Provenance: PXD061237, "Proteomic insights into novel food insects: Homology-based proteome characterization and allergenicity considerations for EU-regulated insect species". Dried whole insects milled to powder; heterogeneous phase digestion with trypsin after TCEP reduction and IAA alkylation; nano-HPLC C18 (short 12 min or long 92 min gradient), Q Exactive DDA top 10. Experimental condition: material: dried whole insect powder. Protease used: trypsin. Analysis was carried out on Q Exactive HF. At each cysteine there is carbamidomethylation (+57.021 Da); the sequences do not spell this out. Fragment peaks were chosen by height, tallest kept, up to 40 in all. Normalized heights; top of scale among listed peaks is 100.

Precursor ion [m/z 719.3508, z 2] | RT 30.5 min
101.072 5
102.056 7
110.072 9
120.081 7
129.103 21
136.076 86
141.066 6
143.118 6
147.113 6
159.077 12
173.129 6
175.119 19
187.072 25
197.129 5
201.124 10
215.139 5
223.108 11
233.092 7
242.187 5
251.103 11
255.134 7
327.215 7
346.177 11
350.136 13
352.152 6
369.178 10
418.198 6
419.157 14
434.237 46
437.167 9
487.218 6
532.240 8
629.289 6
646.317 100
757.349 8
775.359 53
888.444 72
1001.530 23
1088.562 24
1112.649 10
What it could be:
1. GEYSLLEPDGTTR (0.99)
Modified residues: none; Intensity explained: 81%; Bonds covered: 8 of 12; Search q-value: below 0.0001; Measured neutral mass: 1436.687 Da; Order not fixed by the main ion series: G1-E2, P8-D9, G10-T12
Marked peaks:
- 102.056: imm(E)
- 136.076: imm(Y)
- 159.077: a2
- 173.129: int SL-CO
- 175.119: y1
- 187.072: b2
- 201.124: int SL
- 223.108: int YS-CO
- 233.092: int YS-H2O
- 251.103: int YS
- 350.136: b3
- 419.157: b4-H2O
- 434.237: y4
- 437.167: b4
- 532.240: b5-H2O
- 629.289: y6-NH3
- 646.317: y6
- 757.349: y7-H2O
- 775.359: y7
- 888.444: y8
- 1001.530: y9
- 1088.562: y10